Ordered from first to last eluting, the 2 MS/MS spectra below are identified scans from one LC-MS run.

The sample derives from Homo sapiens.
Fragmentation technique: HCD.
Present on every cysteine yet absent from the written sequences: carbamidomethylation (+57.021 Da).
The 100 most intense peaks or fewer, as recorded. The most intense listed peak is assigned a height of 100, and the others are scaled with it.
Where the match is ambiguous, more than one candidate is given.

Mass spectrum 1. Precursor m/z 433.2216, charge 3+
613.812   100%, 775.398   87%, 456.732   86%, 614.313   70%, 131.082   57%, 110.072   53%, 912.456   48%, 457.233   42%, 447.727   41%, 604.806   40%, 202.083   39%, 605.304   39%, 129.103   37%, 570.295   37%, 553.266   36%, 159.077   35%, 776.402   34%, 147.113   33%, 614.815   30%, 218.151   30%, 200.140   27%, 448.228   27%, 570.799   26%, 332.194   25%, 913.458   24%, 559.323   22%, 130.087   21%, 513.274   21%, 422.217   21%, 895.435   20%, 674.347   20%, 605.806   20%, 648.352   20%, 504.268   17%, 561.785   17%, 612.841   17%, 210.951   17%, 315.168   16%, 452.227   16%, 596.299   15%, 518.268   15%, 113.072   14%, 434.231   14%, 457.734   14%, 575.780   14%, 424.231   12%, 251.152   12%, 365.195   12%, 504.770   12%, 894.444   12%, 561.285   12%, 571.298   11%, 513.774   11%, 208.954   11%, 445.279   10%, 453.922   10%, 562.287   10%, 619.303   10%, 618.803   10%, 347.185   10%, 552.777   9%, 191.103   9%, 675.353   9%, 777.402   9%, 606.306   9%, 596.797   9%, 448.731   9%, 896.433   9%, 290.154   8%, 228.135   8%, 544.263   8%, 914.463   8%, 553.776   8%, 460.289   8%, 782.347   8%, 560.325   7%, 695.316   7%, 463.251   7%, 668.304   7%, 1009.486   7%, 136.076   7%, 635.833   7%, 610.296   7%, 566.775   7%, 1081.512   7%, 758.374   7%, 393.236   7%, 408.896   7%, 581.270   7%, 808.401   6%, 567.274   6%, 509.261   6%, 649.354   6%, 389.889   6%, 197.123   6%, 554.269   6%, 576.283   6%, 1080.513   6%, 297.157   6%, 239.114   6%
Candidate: ASNLHTDNLNAK
Confidence: very high
PTMs: none
Monoisotopic mass: 1296.6422 Da
Mass error: +0.6 ppm
Explained intensity: 77%
Bond coverage: 11 of 11
Explained peaks: 110.072 immonium H | 129.103 y(1)-H2O | 130.087 y(1)-NH3 | 131.082 a(2) | 147.113 y(1) | 159.077 b(2) | 200.140 y(2)-H2O | 202.083 internal-SN | 218.151 y(2) | 228.135 internal-NL | 239.114 internal-HT | 251.152 internal-LH | 315.168 y(3)-NH3 | 332.194 y(3) | 365.195 internal-NLH | 445.279 y(4) | 447.727 y(8)-H2O²⁺ | 448.228 y(8)-H2O²⁺ 13C | 448.731 y(8)-H2O²⁺ 13C2 | 452.227 internal-SNLH | 456.732 y(8)²⁺ | 457.233 y(8)²⁺ 13C | 457.734 y(8)²⁺ 13C2 | 504.268 y(9)-H2O²⁺ | 504.770 y(9)-H2O²⁺ 13C | 513.274 y(9)²⁺ | 513.774 y(9)²⁺ 13C | 559.323 y(5) | 560.325 y(5) 13C | 561.285 y(10)-H2O²⁺ | 561.785 y(10)-NH3²⁺ | 562.287 y(10)-NH3²⁺ 13C | 570.295 y(10)²⁺ | 570.799 y(10)²⁺ 13C | 571.298 y(10)²⁺ 13C2 | 604.806 y(11)-H2O²⁺ | 605.304 y(11)-H2O²⁺ 13C | 605.806 y(11)-H2O²⁺ 13C2 | 606.306 y(11)-H2O²⁺ 13C3 | 613.812 y(11)²⁺ | 614.313 y(11)²⁺ 13C | 614.815 y(11)²⁺ 13C2 | 674.347 y(6) | 675.353 y(6) 13C | 758.374 y(7)-NH3 | 775.398 y(7) | 776.402 y(7) 13C | 777.402 y(7) 13C2 | 894.444 y(8)-H2O | 895.435 y(8)-NH3 | 896.433 y(8)-NH3 13C | 912.456 y(8) | 913.458 y(8) 13C | 914.463 y(8) 13C2 | 1080.513 b(10) | 1081.512 b(10) 13C

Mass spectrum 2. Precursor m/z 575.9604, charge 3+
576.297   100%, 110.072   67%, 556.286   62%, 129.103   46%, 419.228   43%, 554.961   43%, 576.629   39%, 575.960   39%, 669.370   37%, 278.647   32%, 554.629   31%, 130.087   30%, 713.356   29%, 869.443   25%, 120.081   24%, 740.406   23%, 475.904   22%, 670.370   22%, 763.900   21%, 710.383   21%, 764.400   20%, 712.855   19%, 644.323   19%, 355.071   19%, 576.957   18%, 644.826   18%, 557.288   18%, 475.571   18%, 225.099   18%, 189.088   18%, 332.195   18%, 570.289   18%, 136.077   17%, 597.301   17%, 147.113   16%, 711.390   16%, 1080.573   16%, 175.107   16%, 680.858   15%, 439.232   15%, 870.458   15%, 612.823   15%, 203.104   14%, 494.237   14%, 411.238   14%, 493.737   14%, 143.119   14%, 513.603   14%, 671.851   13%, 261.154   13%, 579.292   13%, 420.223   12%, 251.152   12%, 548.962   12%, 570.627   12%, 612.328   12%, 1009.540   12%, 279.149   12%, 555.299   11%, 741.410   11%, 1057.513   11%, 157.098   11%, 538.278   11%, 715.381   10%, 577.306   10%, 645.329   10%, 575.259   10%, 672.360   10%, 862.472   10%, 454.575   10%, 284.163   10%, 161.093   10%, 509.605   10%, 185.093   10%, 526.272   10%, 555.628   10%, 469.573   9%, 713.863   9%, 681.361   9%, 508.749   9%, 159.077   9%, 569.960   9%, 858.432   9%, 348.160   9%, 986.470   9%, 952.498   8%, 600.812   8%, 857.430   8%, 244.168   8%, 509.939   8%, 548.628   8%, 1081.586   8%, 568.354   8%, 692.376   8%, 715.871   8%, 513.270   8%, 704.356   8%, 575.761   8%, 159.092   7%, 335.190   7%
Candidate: TSLHSALM[Oxidation]EAIHSAGGK
Confidence: very high
PTMs: oxidation on M8
Monoisotopic mass: 1724.8516 Da
Mass error: +4.5 ppm
Explained intensity: 66%
Bond coverage: 14 of 16
Explained peaks: 110.072 immonium H | 129.103 y(1)-H2O | 130.087 y(1)-NH3 | 147.113 y(1) | 159.077 internal-SA | 161.093 a(2) | 189.088 b(2) | 225.099 internal-HS | 251.152 internal-LH | 261.154 y(3) | 278.647 y(6)²⁺ | 279.149 y(6)²⁺ 13C | 284.163 b(3)-H2O | 332.195 y(4) | 335.190 y(7)²⁺ | 411.238 a(4) | 419.228 y(5) | 439.232 b(4) | 475.571 y(14)³⁺ | 475.904 y(14)³⁺ 13C | 493.737 b(9)²⁺ | 494.237 b(9)²⁺ 13C | 508.749 y(10)²⁺ | 513.270 y(15)³⁺ | 513.603 y(15)³⁺ 13C | 526.272 b(5) | 538.278 y(6)-H2O | 554.629 precursor-CH4SO³⁺ | 554.961 precursor-CH4SO³⁺ 13C | 555.299 precursor-CH4SO³⁺ 13C2 | 555.628 precursor-CH4SO³⁺ 13C3 | 556.286 y(6) | 557.288 y(6) 13C | 569.960 precursor-H2O³⁺ | 570.289 precursor-NH3³⁺ | 570.627 precursor-NH3³⁺ 13C | 575.960 precursor³⁺ | 579.292 b(6)-H2O | 597.301 b(6) | 600.812 y(12)²⁺ | 612.328 y(13)-CH4SO²⁺ | 644.323 y(13)²⁺ | 644.826 y(13)²⁺ 13C | 645.329 y(13)²⁺ 13C2 | 669.370 y(7) | 670.370 y(7) 13C | 680.858 y(14)-CH4SO²⁺ | 681.361 y(14)-CH4SO²⁺ 13C | 692.376 b(7)-H2O | 710.383 b(7) | 711.390 b(7) 13C | 712.855 y(14)²⁺ | 713.356 y(14)²⁺ 13C | 713.863 y(14)²⁺ 13C2 | 740.406 y(8) | 741.410 y(8) 13C | 857.430 b(8) | 858.432 b(8) 13C | 869.443 y(9) | 986.470 b(9) | 1057.513 b(10)